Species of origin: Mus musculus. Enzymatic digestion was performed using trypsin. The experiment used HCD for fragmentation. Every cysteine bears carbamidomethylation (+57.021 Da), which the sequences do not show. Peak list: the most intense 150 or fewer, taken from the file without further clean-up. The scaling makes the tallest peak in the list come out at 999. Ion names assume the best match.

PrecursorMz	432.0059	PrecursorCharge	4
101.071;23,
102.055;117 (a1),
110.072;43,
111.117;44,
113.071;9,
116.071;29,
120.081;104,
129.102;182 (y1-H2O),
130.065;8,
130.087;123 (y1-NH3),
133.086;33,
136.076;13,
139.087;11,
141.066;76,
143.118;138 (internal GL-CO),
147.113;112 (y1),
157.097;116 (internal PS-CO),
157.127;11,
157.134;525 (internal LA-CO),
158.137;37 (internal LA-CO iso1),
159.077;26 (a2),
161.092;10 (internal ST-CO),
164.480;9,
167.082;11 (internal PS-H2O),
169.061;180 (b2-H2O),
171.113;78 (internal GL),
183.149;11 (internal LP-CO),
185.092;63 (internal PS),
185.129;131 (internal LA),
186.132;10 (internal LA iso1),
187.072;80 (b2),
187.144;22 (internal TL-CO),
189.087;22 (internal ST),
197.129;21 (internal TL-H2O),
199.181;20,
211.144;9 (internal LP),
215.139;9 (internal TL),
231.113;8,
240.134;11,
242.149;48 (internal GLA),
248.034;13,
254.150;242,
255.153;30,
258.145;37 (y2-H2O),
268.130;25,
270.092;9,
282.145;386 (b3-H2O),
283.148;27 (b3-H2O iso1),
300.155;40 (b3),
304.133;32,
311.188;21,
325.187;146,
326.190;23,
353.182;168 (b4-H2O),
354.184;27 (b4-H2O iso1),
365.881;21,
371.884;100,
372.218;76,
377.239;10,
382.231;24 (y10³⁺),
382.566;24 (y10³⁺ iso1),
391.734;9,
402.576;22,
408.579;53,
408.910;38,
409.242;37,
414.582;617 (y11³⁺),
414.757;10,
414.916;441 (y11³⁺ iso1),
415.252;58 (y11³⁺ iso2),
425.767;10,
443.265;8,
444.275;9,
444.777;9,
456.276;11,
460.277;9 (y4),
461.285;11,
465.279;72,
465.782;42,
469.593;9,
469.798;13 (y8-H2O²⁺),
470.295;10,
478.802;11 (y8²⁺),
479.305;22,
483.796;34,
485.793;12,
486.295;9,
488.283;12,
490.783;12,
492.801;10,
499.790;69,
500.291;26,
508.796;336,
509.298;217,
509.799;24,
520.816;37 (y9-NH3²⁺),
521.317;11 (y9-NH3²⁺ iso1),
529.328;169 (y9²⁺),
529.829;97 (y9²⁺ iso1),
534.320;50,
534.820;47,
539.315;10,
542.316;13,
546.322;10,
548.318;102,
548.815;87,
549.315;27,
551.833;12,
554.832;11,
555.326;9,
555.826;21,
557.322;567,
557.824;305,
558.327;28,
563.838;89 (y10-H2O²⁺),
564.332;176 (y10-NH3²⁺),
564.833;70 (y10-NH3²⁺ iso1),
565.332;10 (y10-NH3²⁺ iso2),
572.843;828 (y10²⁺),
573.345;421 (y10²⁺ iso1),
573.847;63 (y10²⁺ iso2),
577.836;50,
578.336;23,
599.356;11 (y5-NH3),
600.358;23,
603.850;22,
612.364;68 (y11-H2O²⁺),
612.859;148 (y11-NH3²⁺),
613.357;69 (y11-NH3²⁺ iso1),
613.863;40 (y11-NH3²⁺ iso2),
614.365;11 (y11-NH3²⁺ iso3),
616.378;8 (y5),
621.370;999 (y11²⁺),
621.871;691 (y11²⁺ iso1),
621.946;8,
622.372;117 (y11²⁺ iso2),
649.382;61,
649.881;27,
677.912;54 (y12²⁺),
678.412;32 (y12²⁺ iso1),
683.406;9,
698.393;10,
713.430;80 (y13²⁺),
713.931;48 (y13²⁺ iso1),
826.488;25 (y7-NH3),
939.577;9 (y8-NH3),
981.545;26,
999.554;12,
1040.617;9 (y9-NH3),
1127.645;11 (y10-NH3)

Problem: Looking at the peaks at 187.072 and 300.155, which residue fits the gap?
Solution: Taking the difference yields 113.083, in agreement with leucine or isoleucine (L/I), residue mass 113.084.

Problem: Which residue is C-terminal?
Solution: K (lysine).

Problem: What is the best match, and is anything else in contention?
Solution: EGLALPSTLARRLAEK, probability 99%

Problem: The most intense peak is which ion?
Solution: The ion y11²⁺ gives the peak at m/z 621.370; it corresponds to the last 11 residues (PSTLARRLAEK), charge 2+.

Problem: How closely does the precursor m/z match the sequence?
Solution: Calculated m/z 432.0059 implies an error of 0.0 ppm.

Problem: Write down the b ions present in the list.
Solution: b2 and b3.

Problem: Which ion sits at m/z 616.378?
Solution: The peak at m/z 616.378 is assigned to y5, which represents the last 5 residues (RLAEK), charge 1+.